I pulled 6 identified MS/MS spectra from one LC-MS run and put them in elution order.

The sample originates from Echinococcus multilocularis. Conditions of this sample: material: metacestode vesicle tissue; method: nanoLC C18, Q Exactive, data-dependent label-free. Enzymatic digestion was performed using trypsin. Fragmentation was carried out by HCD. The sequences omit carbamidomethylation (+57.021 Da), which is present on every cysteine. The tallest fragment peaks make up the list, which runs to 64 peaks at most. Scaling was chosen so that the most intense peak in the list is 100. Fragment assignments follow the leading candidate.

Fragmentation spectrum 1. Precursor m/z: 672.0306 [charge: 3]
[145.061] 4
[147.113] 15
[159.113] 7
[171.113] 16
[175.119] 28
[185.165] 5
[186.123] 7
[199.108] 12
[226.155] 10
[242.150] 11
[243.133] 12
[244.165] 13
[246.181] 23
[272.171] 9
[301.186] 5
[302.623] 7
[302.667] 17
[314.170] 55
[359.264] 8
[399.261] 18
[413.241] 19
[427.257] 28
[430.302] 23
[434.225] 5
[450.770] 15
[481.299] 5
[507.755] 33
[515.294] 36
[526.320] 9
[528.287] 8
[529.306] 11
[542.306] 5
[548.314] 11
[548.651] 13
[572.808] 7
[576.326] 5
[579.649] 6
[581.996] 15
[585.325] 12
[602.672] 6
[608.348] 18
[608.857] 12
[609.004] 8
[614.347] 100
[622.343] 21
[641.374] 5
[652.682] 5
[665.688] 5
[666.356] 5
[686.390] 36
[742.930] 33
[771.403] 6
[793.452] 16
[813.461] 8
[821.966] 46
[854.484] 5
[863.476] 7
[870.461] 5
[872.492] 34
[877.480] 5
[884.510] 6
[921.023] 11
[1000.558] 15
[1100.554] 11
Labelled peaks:
  175.119 y1 +R
  529.306 y5
  450.770 y8++ +SKR
  515.294 y9++ +E
  572.808 y10++ +D
  622.343 y11++ +V
  686.390 y12++ +K
  742.930 y13++ +I
  793.452 y14++ +T
  821.966 y15++ +G
  872.492 y16++ +T
  581.996 y16+++
  921.023 y17++ +P
  614.347 y17+++
  813.461 y15-NH3++
  863.476 y16-H2O++
  145.061 a2
  665.688 precursor-H2O+++
Matches:
#1 GDPTGTIKVDESKRPVSAR with an M+1 precursor, 99%
Intensity explained: 44%
Source protein: Alpha tocopherol transfer protein (EmuJ_000758000, A0A068Y5G0)

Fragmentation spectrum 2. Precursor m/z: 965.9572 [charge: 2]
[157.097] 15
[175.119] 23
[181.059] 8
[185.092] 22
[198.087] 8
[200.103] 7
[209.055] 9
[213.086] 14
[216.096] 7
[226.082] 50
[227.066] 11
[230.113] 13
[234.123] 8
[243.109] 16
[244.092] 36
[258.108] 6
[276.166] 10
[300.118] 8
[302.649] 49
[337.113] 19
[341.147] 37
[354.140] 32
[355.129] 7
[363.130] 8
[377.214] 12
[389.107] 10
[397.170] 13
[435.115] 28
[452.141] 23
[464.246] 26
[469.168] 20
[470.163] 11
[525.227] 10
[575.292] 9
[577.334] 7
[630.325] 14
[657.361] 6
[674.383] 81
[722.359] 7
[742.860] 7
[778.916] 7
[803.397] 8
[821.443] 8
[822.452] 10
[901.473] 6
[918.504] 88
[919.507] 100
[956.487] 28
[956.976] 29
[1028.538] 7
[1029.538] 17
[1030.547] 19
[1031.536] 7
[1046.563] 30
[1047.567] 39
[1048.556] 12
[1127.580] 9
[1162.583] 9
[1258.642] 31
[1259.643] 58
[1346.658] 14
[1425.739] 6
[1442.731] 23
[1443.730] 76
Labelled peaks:
  175.119 y1 +R
  276.166 y2 +T
  377.214 y3 +T
  464.246 y4 +S
  577.334 y5 +L
  674.383 y6 +P
  918.504 y8 +PF
  1046.563 y9 +Q
  1258.642 y11 +PD
  1442.731 y13 +PS
  244.092 b2 +EN
  657.361 y6-NH3
  901.473 y8-NH3
  1029.538 y9-NH3
  226.082 b2-H2O
  227.066 b2-NH3
  354.140 b3-H2O
  355.129 b3-NH3
  469.168 b4-H2O
  216.096 a2
  300.118 internal-DPS
  341.147 internal-QDP
  397.170 internal-DPSP
  525.227 internal-PSPDQ
  919.507 y8 isotope
  1030.547 y9-NH3 isotope
  1047.567 y9 isotope
  1259.643 y11 isotope
  1443.730 y13 isotope
Matches:
#1 ENQDPSPDQPFPLSTTR with an M+2 precursor, 95%
Intensity explained: 66%
Source protein: Holocytochrome c-type synthase (EmuJ_000965700, A0A068YF64)

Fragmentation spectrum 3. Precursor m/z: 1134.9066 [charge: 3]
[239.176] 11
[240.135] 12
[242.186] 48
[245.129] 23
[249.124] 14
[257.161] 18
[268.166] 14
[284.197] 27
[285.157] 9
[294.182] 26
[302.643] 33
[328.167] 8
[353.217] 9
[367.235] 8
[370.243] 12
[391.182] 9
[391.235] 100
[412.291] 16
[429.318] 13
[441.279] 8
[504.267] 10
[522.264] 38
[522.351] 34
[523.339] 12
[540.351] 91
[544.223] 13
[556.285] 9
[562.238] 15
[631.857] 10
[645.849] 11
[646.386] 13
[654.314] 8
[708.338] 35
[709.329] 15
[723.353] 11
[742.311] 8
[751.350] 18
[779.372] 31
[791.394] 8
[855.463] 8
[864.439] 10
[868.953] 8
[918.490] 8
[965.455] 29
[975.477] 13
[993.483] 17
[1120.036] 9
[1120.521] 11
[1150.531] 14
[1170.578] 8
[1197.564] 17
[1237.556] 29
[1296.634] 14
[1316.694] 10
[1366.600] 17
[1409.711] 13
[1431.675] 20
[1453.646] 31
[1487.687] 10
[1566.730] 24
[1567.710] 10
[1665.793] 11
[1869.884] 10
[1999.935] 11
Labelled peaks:
  294.182 y2 +FK
  391.235 y3 +P
  522.264 y4 +M
  708.338 y6 +GE
  779.372 y7 +A
  965.455 y8 +W
  1150.531 y10 +GQ
  1237.556 y11 +S
  1366.600 y12 +E
  1453.646 y13 +S
  1566.730 y14 +L
  1665.793 y15 +V
  1869.884 y17 +GF
  1431.675 y26++
  284.197 b3 +VAI
  412.291 b4 +K
  540.351 b5 +Q
  645.849 b12++
  868.953 b16++
  918.490 b17++ +V
  242.186 internal-IK
  245.129 internal-PF
  249.124 internal-TF
  257.161 internal-KQ
  370.243 internal-IKQ
  441.279 internal-AIKQ
Matches:
#1 VAIKQPTFGPNHIEGFVLSESGQWAGEMPFK with an M+1 precursor, 99%
Intensity explained: 60%
Source protein: WW domain binding protein 2 (EmuJ_000689500, A0A068YAR9)

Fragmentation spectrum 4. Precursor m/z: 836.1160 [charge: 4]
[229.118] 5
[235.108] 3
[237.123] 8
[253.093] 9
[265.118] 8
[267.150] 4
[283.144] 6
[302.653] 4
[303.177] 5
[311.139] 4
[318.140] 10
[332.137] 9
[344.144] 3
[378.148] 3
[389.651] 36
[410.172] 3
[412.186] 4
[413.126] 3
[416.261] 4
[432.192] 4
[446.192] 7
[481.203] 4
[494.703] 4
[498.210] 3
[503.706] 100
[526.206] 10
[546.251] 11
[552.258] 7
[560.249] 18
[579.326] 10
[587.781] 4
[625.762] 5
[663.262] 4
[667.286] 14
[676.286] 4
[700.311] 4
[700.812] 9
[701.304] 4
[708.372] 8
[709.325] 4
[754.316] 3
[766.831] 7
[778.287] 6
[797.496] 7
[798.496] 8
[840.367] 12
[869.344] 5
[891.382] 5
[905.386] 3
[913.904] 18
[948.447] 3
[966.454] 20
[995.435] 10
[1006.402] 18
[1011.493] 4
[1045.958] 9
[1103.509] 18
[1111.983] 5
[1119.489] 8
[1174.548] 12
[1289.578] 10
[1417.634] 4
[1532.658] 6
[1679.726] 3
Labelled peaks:
  303.177 y2 +QR
  416.261 y3 +L
  579.326 y4 +Y
  708.372 y5 +E
  966.454 y7 +EE
  1103.509 y8 +H
  552.258 y8++
  1174.548 y9 +A
  587.781 y9++
  1289.578 y10 +D
  1417.634 y11 +Q
  709.325 y11++
  1532.658 y12 +D
  766.831 y12++
  1679.726 y13 +F
  840.367 y13++
  913.904 y14++ +F
  995.435 y15++ +Y
  1045.958 y16++ +T
  253.093 b2 +HD
  413.126 b3 +C
  526.206 b4 +L
  663.262 b5 +H
  332.137 b5++
  778.287 b6 +D
  389.651 b6++
  891.382 b7 +L
  446.192 b7++
  1006.402 b8 +D
  503.706 b8++
  1119.489 b9 +I
  560.249 b9++
  625.762 b10++ +M
  676.286 b11++ +T
  948.447 y7-H2O
  700.311 y11-H2O++
  700.812 y11-NH3++
  905.386 y14-NH3++
  494.703 b8-H2O++
  667.286 b11-H2O++
  498.210 a4
  229.118 internal-DL
  237.123 internal-TY-CO
  265.118 internal-TY
  283.144 internal-YF-CO
  311.139 internal-YF
  344.144 internal-DLD
  410.172 internal-FFD
  412.186 internal-TYF
  481.203 internal-HDLD
Matches:
#1 HDCLHDLDIMTYFFDQDAHEEEYLQR with an M+1 precursor, 99%
Intensity explained: 87%
Source protein: Expressed conserved protein (EmuJ_000573000, A0A068Y567)

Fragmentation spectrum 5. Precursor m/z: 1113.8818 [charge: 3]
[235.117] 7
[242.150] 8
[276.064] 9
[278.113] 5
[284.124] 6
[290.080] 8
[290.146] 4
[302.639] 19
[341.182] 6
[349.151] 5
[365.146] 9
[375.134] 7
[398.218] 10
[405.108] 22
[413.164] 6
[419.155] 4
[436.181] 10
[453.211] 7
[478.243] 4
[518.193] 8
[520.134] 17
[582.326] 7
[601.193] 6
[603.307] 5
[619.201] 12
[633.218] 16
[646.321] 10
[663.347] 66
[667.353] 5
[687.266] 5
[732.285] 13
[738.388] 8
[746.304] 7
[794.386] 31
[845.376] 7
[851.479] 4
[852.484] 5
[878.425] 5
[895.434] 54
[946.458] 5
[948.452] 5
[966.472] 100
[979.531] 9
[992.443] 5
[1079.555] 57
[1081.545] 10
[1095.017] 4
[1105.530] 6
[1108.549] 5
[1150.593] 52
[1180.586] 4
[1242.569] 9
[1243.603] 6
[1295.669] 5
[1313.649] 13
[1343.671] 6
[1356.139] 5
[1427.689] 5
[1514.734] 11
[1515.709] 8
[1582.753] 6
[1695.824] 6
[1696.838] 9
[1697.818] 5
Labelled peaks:
  290.146 y2 +DR
  453.211 y3 +Y
  663.347 y5 +PI
  794.386 y6 +M
  895.434 y7 +T
  966.472 y8 +A
  1079.555 y9 +I
  1150.593 y10 +A
  1313.649 y11 +Y
  1427.689 y12 +N
  1514.734 y13 +S
  375.134 b3 +VDC
  619.201 b5 +ED
  732.285 b6 +L
  845.376 b7 +I
  992.443 b8 +F
  1105.530 b9 +L
  1242.569 b10 +H
  1582.753 b14
  1695.824 b15 +I
  436.181 y3-NH3
  646.321 y5-NH3
  948.452 y8-H2O
  1108.549 y20-NH3++
  601.193 b5-H2O
  235.117 internal-HP
  242.150 internal-IQ
  276.064 internal-DC
  278.113 internal-NY
  290.080 internal-CE
  341.182 internal-PTAA
  349.151 internal-NYA
  365.146 internal-SNY
  398.218 internal-FLH
  405.108 internal-DCE
  518.193 internal-CEDL
  520.134 internal-DCED
  582.326 internal-PTAAIQ
  1696.838 b15 isotope
Matches:
#1 VDCEDLIFLHPTAAIQSNYAIATMPIYDR with an M+2 precursor, 95%
Intensity explained: 79%
Source protein: BTB:POZ domain containing protein (EmuJ_000765900, A0A068Y9Z8)

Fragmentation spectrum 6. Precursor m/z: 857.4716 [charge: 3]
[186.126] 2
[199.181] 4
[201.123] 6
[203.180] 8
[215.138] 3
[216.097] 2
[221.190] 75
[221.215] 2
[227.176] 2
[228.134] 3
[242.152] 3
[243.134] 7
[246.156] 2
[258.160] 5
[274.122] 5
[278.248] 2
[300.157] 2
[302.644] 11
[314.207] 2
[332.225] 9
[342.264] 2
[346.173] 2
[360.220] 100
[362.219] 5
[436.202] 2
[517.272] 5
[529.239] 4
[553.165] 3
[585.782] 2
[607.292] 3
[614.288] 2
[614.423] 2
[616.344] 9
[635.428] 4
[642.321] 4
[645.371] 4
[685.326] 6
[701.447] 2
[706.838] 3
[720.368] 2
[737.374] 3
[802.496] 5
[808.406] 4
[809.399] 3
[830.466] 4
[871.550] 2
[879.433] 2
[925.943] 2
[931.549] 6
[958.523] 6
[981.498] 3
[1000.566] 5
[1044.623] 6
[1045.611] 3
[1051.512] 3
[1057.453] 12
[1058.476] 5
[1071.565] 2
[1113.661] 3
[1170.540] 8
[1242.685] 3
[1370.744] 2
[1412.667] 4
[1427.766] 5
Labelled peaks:
  614.423 y5
  701.447 y6 +S
  802.496 y7 +T
  931.549 y8 +E
  1044.623 y9 +I
  614.288 b5
  685.326 b6 +A
  436.202 b7++ +W
  1057.453 b9 +AD
  529.239 b9++
  1170.540 b10 +L
  585.782 b10++
  642.321 b11++ +L
  1412.667 b12 +E
  706.838 b12++
  925.943 b16-H2O++
Matches:
#1 DRVNEAWADLLELIETSIQLLK with an M+1 precursor, 99%
Intensity explained: 17%
Source protein: Spectrin beta chain (EmuJ_000849000, A0A068YF82)